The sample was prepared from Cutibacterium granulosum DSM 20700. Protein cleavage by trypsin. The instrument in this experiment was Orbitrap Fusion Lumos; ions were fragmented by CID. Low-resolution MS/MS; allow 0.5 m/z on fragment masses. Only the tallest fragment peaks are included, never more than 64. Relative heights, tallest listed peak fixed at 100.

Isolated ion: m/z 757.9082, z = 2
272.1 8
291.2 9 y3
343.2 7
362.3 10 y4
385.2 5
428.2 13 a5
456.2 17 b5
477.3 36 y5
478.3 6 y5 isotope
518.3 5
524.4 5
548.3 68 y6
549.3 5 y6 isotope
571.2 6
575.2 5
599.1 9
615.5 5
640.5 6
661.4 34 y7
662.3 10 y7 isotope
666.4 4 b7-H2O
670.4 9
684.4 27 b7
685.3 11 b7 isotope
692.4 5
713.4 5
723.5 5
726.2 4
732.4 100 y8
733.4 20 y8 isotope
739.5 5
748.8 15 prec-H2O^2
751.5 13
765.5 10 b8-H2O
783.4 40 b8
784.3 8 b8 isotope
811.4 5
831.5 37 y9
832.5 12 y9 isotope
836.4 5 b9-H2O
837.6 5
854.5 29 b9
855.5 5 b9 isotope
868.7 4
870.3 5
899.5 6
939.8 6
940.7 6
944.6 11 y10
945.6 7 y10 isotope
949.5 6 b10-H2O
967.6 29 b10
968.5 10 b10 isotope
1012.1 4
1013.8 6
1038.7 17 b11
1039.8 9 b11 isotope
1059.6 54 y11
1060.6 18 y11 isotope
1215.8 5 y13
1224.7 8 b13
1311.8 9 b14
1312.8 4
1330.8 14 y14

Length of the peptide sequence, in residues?
Peptide length = 16 residues.

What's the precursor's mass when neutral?
1513.802 Da, the result of (m/z minus 1.00728) times 2.

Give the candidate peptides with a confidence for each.
AIDGVDLVAIADASGK
Est. probability: 99%
Close rivals: none